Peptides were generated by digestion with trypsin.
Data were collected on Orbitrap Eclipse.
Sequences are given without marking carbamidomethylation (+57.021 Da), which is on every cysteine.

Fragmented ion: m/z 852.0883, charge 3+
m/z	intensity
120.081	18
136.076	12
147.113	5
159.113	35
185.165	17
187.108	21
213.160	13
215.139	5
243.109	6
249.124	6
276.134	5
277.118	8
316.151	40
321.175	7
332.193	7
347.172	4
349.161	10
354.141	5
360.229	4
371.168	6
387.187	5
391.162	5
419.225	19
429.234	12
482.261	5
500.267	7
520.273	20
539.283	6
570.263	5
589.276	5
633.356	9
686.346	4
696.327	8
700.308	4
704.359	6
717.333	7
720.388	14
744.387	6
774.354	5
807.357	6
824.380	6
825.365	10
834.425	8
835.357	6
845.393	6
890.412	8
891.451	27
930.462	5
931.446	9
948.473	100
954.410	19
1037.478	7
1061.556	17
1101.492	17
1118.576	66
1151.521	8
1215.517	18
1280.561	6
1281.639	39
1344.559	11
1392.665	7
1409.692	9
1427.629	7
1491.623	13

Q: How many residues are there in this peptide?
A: 25 residues long.

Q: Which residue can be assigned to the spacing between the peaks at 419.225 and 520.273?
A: The difference is 101.048, which corresponds to threonine (T), residue mass 101.048.

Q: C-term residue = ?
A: That is lysine (K).

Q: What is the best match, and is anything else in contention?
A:
  SVEIAGFAQNQQYGLGGNSLTSGQK (0.99)

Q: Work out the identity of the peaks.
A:
120.08: F immonium
136.08: Y immonium
147.11: y1
159.11: a2
187.11: b2
215.14: internal LT
243.11: internal QN
276.13: internal AGF
316.15: b3
332.19: y3
347.17: internal FAQ
371.17: internal QNQ
419.23: y4
429.23: b4
482.26: b5-H2O
500.27: b5
520.27: y5
539.28: b6-H2O
633.36: y6
686.35: b7-H2O
704.36: b7
720.39: y7
834.43: y8
891.45: y9
930.46: y10-H2O
931.45: y10-NH3
948.47: y10
1061.56: y11
1118.58: y12
1281.64: y13
1392.67: y14-NH3
1409.69: y14
Further peaks fit a co-eluting peptide: VLFENFEEDM(+15.99)LSSK (2+), giving b2 213.16, y3 321.18, b3 360.23, y6 696.33, y7 825.37, y8 954.41, y10 1215.52, y11 1344.56, y12 1491.62